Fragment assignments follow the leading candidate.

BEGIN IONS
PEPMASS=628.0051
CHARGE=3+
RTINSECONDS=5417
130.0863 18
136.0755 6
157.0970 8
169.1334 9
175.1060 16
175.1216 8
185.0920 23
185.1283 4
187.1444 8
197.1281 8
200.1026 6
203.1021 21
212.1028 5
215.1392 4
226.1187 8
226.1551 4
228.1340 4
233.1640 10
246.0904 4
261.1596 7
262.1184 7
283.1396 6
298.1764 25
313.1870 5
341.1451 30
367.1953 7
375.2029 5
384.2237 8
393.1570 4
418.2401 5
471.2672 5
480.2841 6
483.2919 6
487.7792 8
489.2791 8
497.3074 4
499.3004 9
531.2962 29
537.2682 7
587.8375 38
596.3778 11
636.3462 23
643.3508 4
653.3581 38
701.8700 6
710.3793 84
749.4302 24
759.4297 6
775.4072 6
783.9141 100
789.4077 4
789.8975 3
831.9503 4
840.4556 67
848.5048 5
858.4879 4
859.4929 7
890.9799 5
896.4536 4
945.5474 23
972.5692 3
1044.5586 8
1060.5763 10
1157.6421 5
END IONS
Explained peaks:
783.9141  y14++
710.3793  y13++
840.4556  y15++
587.8375  y11++
653.3581  y12++
531.2962  y10++
298.1764  b3-H2O
185.0920  b2-H2O
203.1021  b2
175.1060  a2
233.1640  internal-LF-CO
499.3004  y5
1044.5586  y10-NH3
487.7792  y9++
157.0970  internal-GV
187.1444  internal-TL-CO
197.1281  internal-TL-H2O
175.1216  y1
262.1184  internal-FN
261.1596  internal-LF
775.4072  y14-NH3++
136.0755  immonium Y
701.8700  y13-NH3++
1157.6421  y11-NH3
890.9799  y16++
375.2029  internal-LFN
393.1570  internal-FNM
215.1392  internal-TL
228.1340  internal-GLG
831.9503  y15-NH3++
246.0904  internal-NM
Possible sequences:
#1 TTLFNMISGVYRPGLGR | 99%
Chemical formula: C84H136N24O23S
Matched intensity: 67%
Cleavages seen: 10 of 16
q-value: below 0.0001
From protein: Amino acid/amide ABC transporter ATP-binding protein 1, HAAT family (Pden_4794, A1BBG1)
Position in protein: 43-59
Protein's organism: Paracoccus denitrificans
Measured neutral mass: 1880.993 Da
Stretches of unproven order: G9-R12, P13-G16

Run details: Material from Paracoccus denitrificans SD1 was analysed. Sample details: material: cells. The peptides come from proteins digested with trypsin. Mass spectrometer: Orbitrap Exploris 480. Fragmentation method: HCD.